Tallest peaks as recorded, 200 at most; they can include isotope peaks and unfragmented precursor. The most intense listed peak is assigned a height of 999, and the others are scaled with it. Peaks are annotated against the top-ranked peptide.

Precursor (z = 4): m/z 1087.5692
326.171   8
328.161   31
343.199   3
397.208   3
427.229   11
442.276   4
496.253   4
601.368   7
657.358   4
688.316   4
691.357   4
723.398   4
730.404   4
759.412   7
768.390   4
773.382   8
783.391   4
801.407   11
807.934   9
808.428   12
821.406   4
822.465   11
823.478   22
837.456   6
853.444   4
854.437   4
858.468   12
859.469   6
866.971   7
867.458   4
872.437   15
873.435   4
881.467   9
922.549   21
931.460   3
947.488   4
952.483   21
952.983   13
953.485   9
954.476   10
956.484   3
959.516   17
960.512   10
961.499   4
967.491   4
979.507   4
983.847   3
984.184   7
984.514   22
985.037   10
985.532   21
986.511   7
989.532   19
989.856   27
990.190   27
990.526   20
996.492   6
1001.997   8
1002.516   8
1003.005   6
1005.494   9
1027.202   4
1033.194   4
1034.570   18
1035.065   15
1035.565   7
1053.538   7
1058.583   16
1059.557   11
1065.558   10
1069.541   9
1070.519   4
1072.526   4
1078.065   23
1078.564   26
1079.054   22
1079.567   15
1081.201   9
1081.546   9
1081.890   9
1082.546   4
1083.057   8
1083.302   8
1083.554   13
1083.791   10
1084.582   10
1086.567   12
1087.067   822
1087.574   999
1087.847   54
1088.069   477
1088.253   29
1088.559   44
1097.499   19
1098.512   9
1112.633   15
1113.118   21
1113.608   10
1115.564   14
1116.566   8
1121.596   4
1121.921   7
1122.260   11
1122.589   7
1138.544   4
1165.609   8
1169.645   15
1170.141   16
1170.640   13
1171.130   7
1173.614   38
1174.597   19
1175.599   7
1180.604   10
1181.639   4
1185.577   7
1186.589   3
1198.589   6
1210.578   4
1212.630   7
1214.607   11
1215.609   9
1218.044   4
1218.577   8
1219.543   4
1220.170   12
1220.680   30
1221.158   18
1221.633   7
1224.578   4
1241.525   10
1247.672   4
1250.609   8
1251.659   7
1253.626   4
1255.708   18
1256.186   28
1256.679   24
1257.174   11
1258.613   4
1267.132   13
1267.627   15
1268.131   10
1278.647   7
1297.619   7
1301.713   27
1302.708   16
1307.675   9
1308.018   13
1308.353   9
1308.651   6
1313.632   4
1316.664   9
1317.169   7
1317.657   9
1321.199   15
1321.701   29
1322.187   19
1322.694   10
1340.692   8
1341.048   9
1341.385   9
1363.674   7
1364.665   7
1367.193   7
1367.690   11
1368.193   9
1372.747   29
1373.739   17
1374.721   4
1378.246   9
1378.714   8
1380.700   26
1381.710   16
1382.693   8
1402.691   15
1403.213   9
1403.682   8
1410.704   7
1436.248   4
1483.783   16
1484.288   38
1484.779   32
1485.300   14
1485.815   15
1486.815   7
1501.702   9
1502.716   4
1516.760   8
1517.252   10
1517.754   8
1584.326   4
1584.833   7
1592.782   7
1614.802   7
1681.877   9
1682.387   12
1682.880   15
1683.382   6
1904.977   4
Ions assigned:
- y8, 967.49
- y15++, 866.97
- y17++, 985.04
- y18++, 1034.57
- y20++, 1112.63
- y21++, 1169.65
- y22++, 1220.17
- y23+++, 837.46
- y24++, 1321.20
- y27++, 1483.78
- y27+++, 989.53
- y31++, 1681.88
- y31+++, 1121.60
- b3, 328.16
- b4, 427.23
- b9, 984.51
- b12, 1251.66
- b13, 1380.70
- b15, 1592.78
- b16++, 853.44
- b18++, 954.48
- b25++, 1307.68
- y10-H2O, 1174.60
- y15-NH3++, 858.47
- b5-H2O, 496.25
- b13-NH3, 1363.67
- b19-NH3++, 996.49
- b23-H2O++, 1180.60
- parent-NH3++++, 1083.06
- internal EPV, 326.17
- internal EPVA, 397.21
- y17++ iso1, 985.53
- y18++ iso1, 1035.07
- y18++ iso2, 1035.57
- parent-NH3++++ iso1, 1083.30
- parent-NH3++++ iso2, 1083.55
- y31+++ iso1, 1121.92
- y31+++ iso2, 1122.26
- y31+++ iso3, 1122.59
- y21++ iso1, 1170.14
- y21++ iso2, 1170.64
- y10-H2O iso1, 1175.60
- y22++ iso1, 1220.68
- y24++ iso1, 1321.70
- b13 iso1, 1381.71
- y27++ iso1, 1484.29
- y27++ iso2, 1484.78
- y31++ iso1, 1682.39
- y31++ iso2, 1682.88
- y31++ iso3, 1683.38
Assignment: NNVVSVNKEPVAEPDIMATNGVVHVITNVLQPPANRPQER as its M+1 isotope (confidence 90%)
Chemical formula: C187H309N57O60S
Bonds covered: 15 of 39
Protein: Transforming growth factor-beta-induced protein ig-h3 (TGFBI, Q15582)
Protein positions: 603-642
Neutral mass: 4346.248 Da (M+1 peak)
Stretches of unproven order: N1-V3, S5-E9, P10-A12, P14-D15, G21-V22, H24-V25, I26-P32, P33-R40

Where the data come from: Species: Homo sapiens. Recorded for this sample: material: lung tissue; clinical group: lung adenocarcinoma tumor; method: nanoLC-MS/MS, Q Exactive Plus, data-dependent, label-free. For digestion, trypsin was used. Ion dissociation was performed by HCD.